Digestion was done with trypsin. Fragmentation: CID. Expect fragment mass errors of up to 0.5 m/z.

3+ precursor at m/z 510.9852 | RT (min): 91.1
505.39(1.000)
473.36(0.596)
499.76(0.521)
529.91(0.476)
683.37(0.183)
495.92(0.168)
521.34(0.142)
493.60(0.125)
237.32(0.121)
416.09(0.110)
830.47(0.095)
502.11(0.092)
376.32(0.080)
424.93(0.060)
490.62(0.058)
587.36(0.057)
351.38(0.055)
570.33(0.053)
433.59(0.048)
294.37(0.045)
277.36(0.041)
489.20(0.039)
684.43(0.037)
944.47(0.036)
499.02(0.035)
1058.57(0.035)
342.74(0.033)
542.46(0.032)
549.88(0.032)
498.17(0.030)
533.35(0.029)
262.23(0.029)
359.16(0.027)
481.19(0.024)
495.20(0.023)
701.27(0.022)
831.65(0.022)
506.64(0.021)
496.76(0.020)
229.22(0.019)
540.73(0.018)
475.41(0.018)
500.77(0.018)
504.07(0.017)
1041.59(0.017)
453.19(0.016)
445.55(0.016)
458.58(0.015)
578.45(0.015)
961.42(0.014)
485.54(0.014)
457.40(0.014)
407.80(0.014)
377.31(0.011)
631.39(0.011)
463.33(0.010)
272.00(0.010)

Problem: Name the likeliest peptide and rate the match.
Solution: [TMT6plex]-QVLLFNNPK[TMT6plex] (prob. 99%)

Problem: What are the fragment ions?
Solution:
237.32  y2^2+
294.37  y3^2+
351.38  y4^2+
359.16  y1-17
376.32  y1
377.31  y1 M+1
416.09  b5^2+ or y5-17^2+
424.93  y5^2+
473.36  y2
481.19  y6^2+
529.91  b7^2+
542.46  a3
683.37  b4
684.43  b4 M+1
701.27  y4
830.47  b5
831.65  b5 M+1
1058.57  b7